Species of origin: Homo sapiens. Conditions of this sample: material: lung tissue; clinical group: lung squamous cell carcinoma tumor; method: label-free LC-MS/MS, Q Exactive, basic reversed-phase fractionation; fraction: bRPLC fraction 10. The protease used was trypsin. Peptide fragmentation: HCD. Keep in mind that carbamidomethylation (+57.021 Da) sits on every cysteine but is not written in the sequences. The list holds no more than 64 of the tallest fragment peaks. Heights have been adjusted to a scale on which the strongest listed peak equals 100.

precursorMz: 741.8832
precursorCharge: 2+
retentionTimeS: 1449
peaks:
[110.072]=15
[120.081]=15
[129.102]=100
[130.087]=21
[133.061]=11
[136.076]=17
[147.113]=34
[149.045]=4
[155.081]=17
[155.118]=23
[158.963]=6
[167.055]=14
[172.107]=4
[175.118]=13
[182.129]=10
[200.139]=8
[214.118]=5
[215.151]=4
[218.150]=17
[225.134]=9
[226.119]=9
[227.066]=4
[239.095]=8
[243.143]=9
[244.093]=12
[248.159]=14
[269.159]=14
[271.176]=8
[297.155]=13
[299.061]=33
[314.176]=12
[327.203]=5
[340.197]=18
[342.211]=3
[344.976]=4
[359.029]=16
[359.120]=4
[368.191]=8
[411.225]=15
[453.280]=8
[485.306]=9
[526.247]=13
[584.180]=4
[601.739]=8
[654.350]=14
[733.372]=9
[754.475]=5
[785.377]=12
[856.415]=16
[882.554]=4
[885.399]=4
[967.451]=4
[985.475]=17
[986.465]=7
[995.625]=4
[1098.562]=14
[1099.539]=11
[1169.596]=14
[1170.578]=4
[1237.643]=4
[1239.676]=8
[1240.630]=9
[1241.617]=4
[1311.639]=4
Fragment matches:
ion	m/z
y1 +K	147.113
y2 +T	248.159
y3 +Y	411.225
y4 +D	526.247
y5 +K	654.350
y6 +M	785.377
y7 +A	856.415
y8 +E	985.475
y9 +L	1098.562
y10 +A	1169.596
y11 +A	1240.630
y12 +A	1311.639
b1 +(carb)-K	172.107
b2 +A	243.143
b3 +A	314.176
y1-H2O	129.102
y1-NH3	130.087
y8-H2O	967.451
b2-H2O	225.134
b2-NH3	226.119
b3-NH3	297.155
b4-NH3	368.191
a2	215.151
precursor-NH3 2+	733.372
int. AAA	214.118
int. AAAL	327.203
Y immonium	136.076
Best hit: (carb)-KAAALEAMKDYTK (confidence 99%)
Mods: carbamylation on the N-terminus
Molecular formula: C64H107N17O21S
Precursor mass error: -2.0 ppm
Intensity explained: 53%
Species: Homo sapiens
Observed mass: 1481.752 Da
Residues the ladder does not order: none